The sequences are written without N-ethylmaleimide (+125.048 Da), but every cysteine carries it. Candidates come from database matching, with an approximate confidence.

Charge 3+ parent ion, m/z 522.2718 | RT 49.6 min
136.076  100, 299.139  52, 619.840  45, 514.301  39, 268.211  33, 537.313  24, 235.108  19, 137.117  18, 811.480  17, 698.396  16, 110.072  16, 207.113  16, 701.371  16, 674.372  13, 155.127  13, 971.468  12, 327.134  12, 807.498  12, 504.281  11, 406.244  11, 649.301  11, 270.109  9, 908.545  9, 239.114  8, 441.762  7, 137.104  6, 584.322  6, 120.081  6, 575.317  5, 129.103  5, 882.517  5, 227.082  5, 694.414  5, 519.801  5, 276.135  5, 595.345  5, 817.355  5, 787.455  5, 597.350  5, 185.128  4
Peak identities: 110.072 = imm H, 136.076 = imm Y, 137.117 = y1-H2O+, 155.127 = y1+, 207.113 = YA-CO internal, 235.108 = YA internal, 268.211 = y2+, 270.109 = PGD internal, 299.139 = a2+, 327.134 = b2+, 519.801 = y9++, 537.313 = y5+, 575.317 = y10-H2O++, 584.322 = y10++, 619.840 = y11++, 649.301 = b11++, 674.372 = y6+, 701.371 = y12++, 787.455 = y7+
Call: YYAEDK[Label:13C(6)15N(2)]LHPGDLK[Label:13C(6)15N(2)] [near certain, 99%]
Monoisotopic mass: 1563.7904 Da | Mass error: +2.0 ppm | Bond coverage: 9 of 12 | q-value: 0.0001 | Protein: Tyrosine--tRNA ligase (TyrRS, Q9VV60) | Residues: 300-312 | Precursor neutral mass: 1563.794 Da

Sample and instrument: Organism: Drosophila melanogaster. Recorded for this sample: strain: S2R+; material: cells; silac mix: Hakai knockdown (heavy) vs lacZ control knockdown (light), forward. The digest was prepared with trypsin. Peptides were fragmented with HCD and the spectra were recorded on Q Exactive Plus.